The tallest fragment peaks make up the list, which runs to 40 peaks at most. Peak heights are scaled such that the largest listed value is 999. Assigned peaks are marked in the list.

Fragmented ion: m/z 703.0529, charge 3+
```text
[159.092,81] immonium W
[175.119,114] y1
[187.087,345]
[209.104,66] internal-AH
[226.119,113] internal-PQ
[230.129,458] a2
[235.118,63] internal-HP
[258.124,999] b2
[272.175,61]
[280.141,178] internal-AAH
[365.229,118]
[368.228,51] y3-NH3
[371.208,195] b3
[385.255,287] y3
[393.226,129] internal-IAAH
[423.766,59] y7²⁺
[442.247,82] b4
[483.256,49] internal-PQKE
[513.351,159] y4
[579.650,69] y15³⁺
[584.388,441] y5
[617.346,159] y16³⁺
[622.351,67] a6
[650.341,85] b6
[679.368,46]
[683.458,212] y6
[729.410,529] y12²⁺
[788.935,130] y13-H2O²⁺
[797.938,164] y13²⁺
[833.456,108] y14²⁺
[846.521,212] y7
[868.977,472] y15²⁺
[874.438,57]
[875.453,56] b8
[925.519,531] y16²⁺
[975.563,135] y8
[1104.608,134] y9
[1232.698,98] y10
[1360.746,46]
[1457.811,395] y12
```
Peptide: AWIAAHPQKEEYVAKPLR
Confidence: very strong, 99%
Competing matches: n/a
Modified residues: none
Formula: C98H151N27O25
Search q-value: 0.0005
Source protein: Pupal cuticle protein Edg-78E (HERILL_LOCUS13156, A0A7R8V1D0)
Order not shown by the fragments: A1-W2, P7-Q8, P16-L17

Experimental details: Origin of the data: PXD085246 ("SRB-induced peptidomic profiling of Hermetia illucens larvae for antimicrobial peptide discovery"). Source species: Hermetia illucens. The experiment did not involve protease digestion of the sample. The fragmentation method was HCD, and the measurements were made on Q Exactive HF-X.